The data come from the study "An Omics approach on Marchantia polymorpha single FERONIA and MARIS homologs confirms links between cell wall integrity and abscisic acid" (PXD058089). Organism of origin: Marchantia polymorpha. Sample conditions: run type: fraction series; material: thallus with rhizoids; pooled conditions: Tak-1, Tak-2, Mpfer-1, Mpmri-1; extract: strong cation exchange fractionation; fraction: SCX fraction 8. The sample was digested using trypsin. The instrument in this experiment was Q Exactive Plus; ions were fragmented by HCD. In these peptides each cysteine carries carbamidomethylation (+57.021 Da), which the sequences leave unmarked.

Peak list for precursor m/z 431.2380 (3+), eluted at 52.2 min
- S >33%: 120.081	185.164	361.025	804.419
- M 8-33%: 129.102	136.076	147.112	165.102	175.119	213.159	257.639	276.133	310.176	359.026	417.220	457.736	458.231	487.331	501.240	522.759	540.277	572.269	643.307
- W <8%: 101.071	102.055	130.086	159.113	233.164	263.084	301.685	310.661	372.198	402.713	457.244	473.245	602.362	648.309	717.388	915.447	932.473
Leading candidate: VLFQSDDAIKR
Estimated confidence: 50%
Alternatives: VLFQSDDALKR (50%)
The sequence fits with Ile and with Leu.
Measured neutral mass: 1290.692 Da
Ions assigned (first sequence):
| m/z | ion |
|---|---|
| 101.071 | imm Q |
| 120.081 | imm F |
| 175.119 | y1 |
| 185.164 | a2 |
| 213.159 | b2 |
| 276.133 | int FQ |
| 301.685 | y5^2 |
| 402.713 | y7^2 |
| 457.736 | y8-H2O^2 |
| 458.231 | y8-NH3^2 |
| 487.331 | y4 |
| 540.277 | y9^2 |
| 602.362 | y5 |
| 717.388 | y6 |
| 804.419 | y7 |
| 915.447 | y8-NH3 |
| 932.473 | y8 |